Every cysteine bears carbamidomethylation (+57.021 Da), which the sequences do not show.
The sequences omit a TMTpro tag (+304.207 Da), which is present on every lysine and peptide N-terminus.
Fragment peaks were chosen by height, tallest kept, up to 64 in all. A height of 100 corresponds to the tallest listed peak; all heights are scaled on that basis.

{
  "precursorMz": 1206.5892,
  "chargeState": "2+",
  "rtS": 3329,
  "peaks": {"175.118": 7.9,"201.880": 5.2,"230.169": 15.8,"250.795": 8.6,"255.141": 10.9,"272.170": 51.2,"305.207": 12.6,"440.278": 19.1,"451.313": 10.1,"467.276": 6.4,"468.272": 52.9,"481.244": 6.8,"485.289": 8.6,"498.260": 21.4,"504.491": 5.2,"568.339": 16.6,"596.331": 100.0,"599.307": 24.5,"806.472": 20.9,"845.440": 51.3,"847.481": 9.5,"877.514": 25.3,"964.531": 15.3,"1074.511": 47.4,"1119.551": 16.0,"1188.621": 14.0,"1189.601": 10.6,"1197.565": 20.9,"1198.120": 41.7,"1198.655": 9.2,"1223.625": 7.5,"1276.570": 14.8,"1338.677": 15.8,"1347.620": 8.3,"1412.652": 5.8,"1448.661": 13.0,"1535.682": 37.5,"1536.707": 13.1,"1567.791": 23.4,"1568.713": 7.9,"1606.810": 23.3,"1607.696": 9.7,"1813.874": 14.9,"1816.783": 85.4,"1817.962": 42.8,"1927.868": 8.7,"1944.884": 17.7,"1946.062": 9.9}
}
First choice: YQPLASTASDNDFVTPEPR (secure, 99%)
Mods: only the fixed ones
Precursor mass error: -12.1 ppm
Bond coverage: 14 of 18
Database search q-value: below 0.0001
Source protein: Condensin complex subunit 1 (NCAPD2, Q15021)
Protein positions: 1325-1343
Measured neutral mass: 2411.164 Da
Identified fragments:
y1 175.118
y2 272.170
y4 498.260
y5 599.307
y7 845.440
y9 1074.511
y11 1276.570
y12 1347.620
y13 1448.661
y14 1535.682
y18 1944.884
b1 468.272
b2 596.331
b4 806.472
b5 877.514
b6 964.531
b9 1223.625
b10 1338.677
b14 1813.874
y2-NH3 255.141
y4-NH3 481.244
y18-NH3 1927.868
a1 440.278
a2 568.339

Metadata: Species listed for the study: Homo sapiens and Bos taurus. Recorded for this sample: strain: Expi293; material: cell line tryptic peptides; treatment: Tris quench. Protease: trypsin. The instrument was Orbitrap Ascend, and the fragmentation method was HCD.